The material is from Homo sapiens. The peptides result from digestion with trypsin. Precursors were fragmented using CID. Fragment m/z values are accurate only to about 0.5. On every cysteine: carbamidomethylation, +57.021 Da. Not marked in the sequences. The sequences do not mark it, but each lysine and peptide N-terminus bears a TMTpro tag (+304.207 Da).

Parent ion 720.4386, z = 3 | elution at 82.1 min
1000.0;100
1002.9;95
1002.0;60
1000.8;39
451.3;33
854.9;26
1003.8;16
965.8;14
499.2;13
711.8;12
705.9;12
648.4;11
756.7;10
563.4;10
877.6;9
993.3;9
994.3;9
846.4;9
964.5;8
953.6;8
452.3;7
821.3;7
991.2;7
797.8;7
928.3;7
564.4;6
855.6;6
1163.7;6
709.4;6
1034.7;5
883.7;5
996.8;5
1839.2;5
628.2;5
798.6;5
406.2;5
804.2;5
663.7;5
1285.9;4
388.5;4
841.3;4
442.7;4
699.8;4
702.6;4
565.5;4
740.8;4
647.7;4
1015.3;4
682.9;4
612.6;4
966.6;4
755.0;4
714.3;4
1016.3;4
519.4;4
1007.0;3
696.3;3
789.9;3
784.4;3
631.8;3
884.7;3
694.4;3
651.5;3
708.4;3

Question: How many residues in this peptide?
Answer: The peptide is 10 residues long.

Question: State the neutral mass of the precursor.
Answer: 2158.294 Da. Working: subtract the proton mass 1.00728 from the m/z, then multiply by 3.

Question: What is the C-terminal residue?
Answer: Lysine, K.

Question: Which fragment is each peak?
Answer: 451.3 -> y1 +K, 883.7 -> y2 +K, 996.8 -> y3 +I, 563.4 -> y4 2+ +E, 628.2 -> y5 2+ +E, 663.7 -> y6 2+ +A, 756.7 -> y7 2+ +W, 821.3 -> y8 2+ +E, 877.6 -> y9 2+ +I, 406.2 -> b1 +T, 519.4 -> b2 +I, 648.4 -> b3 +E, 1034.7 -> b6 +WAE, 1163.7 -> b7 +E, 854.9 -> b9 2+ +IK, 499.2 -> y3 2+ or y7-NH3 3+, 846.4 -> b9-H2O 2+ or b9-NH3 2+, 452.3 -> y1 isotope, 884.7 -> y2 isotope

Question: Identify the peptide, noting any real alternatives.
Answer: TIEWAEEIKK
Reliability: very high